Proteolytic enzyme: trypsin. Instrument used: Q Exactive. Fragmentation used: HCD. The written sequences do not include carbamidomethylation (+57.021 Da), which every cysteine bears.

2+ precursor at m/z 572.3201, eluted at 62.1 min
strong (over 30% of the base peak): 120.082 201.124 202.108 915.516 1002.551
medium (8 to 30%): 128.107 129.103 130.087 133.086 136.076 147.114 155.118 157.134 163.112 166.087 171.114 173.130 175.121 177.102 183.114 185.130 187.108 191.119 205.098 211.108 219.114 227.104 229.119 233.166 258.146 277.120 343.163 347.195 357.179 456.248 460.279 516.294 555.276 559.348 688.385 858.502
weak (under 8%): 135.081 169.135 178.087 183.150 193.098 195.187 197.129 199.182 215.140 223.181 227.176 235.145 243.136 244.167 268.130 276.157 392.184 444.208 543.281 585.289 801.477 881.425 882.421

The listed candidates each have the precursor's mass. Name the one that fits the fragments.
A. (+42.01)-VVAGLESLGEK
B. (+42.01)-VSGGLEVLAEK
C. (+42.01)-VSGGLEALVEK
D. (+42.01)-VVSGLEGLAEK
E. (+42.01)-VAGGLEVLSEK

The peptide is (+42.01)-VSGGLEVLAEK (B).

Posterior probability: 0.85
Fragment matches:
201.124	a2
915.516	y9
1002.551	y10
129.103	y1-H2O
229.119	b2
211.108	b2-H2O
147.114	y1
460.279	y4
347.195	y3
130.087	y1-NH3
559.348	y5
688.385	y6
343.163	b4
357.179	int(GGLE)
456.248	b5
858.502	y8
258.146	a3
585.289	b6
801.477	y7
268.130	b3-H2O
276.157	y2